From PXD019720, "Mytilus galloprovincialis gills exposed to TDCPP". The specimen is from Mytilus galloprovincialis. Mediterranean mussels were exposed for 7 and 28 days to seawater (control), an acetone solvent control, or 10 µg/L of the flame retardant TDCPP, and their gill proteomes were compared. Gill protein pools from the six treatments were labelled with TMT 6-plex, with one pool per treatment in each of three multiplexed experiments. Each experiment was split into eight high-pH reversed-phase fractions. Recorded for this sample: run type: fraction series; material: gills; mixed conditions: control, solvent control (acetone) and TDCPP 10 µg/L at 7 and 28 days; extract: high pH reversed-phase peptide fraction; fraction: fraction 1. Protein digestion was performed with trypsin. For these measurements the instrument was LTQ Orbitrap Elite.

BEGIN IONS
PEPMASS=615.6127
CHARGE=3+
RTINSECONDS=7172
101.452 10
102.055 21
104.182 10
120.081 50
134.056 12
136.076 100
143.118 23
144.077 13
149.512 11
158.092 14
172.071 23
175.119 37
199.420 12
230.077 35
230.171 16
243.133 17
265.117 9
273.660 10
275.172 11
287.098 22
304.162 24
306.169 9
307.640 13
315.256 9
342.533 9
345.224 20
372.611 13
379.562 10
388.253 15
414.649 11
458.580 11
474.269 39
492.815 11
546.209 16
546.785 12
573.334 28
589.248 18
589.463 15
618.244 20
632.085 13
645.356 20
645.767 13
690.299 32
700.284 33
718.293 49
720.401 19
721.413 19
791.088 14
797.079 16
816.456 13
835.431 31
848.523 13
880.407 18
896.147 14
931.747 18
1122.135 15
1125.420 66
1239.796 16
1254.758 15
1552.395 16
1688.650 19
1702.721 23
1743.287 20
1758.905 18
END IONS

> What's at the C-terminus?
R (arginine).

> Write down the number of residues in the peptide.
Length: 15 residues.

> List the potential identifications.
NRDC(cam)ATYEDFVEGLR
Certainty: confident, 99%
Alternative assignments: none close

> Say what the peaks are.
m/z 175.119: y1
m/z 345.224: y3
m/z 474.269: y4
m/z 573.334: y5
m/z 720.401: y6
m/z 835.431: y7
m/z 546.209: b4
m/z 718.293: b6
m/z 1125.420: b9
m/z 158.092: y1-NH3
m/z 700.284: b6-H2O
m/z 690.299: a6
m/z 102.055: imm. E
m/z 120.081: imm. F
m/z 136.076: imm. Y

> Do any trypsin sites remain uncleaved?
Yes; the enzyme missed 1, after R2.

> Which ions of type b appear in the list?
b4, b6 and b9.

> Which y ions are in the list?
y1, y3, y4, y5, y6 and y7.

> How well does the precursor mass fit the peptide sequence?
Since the calculated m/z is 615.6126, the error works out to +0.2 ppm.